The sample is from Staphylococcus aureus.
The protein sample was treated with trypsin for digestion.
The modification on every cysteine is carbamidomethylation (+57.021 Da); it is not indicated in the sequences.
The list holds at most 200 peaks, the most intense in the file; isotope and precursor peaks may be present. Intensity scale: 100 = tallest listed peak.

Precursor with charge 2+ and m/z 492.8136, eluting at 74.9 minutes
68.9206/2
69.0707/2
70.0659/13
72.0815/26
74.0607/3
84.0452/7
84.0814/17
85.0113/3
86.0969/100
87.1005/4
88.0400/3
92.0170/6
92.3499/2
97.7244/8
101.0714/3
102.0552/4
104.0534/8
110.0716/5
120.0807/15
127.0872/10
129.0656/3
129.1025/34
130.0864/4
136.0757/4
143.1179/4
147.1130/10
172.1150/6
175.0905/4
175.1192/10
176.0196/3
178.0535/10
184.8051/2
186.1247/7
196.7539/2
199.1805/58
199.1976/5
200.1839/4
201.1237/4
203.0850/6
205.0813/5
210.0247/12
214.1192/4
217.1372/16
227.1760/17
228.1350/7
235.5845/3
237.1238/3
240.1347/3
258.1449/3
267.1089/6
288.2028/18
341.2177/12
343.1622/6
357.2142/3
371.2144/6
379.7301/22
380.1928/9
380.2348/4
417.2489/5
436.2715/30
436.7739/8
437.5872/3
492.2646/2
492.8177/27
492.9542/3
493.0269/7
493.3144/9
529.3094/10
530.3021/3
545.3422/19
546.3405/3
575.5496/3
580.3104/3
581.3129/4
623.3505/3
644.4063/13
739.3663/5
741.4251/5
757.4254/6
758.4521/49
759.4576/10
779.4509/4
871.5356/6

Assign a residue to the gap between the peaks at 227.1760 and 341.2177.
Measured gap 114.0417 versus residue mass 114.0429: a match to asparagine (N).

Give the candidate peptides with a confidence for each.
IINVKEIR
Chance of being right: 0.99

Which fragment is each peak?
y1 at 175.12, y2 at 288.20, y3 at 417.25, y4 at 545.34, y5 at 644.41, y6 at 758.45, y6(2+) at 379.73, y7 at 871.54, y7(2+) at 436.27, b2 at 227.18, b3 at 341.22, y6-NH3 at 741.43, y6-NH3(2+) at 371.21, a2 at 199.18, parent(2+) at 492.82, internal NV-CO at 186.12, internal NV at 214.12, internal IN at 228.14, internal KE-H2O at 240.13, internal KE at 258.14, internal VKE at 357.21, V immonium at 72.08, E-H2O immonium at 84.05, K-NH3 immonium at 84.08, L/I immonium at 86.10, E immonium at 102.06, L/I immonium isotope at 87.10, a2 isotope at 200.18, y6(2+) isotope at 380.23, y7(2+) isotope at 436.77, y4 isotope at 546.34, y6 isotope at 759.46

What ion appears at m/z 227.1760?
Peak m/z 227.1760 -> b2: the first 2 residues (II), charge 1+.

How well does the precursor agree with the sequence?
Theoretical m/z 492.8137; mass error -0.1 ppm.